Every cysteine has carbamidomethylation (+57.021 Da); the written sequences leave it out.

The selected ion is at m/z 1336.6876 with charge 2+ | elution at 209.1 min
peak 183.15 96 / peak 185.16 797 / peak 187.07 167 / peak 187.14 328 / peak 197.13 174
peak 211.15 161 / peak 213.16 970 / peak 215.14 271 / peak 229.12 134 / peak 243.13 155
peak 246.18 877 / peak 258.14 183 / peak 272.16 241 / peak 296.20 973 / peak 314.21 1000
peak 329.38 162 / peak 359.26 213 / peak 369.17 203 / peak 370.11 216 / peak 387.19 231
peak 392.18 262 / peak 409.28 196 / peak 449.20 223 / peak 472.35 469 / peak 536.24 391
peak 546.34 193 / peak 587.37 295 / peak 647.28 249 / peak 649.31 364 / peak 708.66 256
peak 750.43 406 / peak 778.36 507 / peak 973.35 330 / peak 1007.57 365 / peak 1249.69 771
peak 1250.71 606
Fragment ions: 246.18 [y2]; 359.26 [y3]; 472.35 [y4]; 587.37 [y5]; 750.43 [y6]; 1007.57 [y9]; 1249.69 [y11]; 213.16 [b2]; 314.21 [b3]; 296.20 [b3-H2O]; 409.28 [b4-H2O]; 185.16 [a2]; 187.07 [internal GE]; 187.14 [internal IT-CO]; 197.13 [internal IT-H2O]; 215.14 [internal IT]; 229.12 [internal DI]; 243.13 [internal IE]; 258.14 [internal SGI]; 272.16 [internal TLG]; 392.18 [internal IYD]
Proposed sequence: VITLGEDGDNFYVIESGIYDIIVK (probable)
PTMs: none | Chemical formula: C123H190N26O40 | Calculated mass: 2671.3633 Da | Backbone bonds with an ion: 9 of 23 | Neutral mass: 2671.361 Da

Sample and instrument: The sample was taken from Schistosoma mansoni. The sample: material: male head; time: adult, 45 days after mouse infection; sex: male. Digested with trypsin.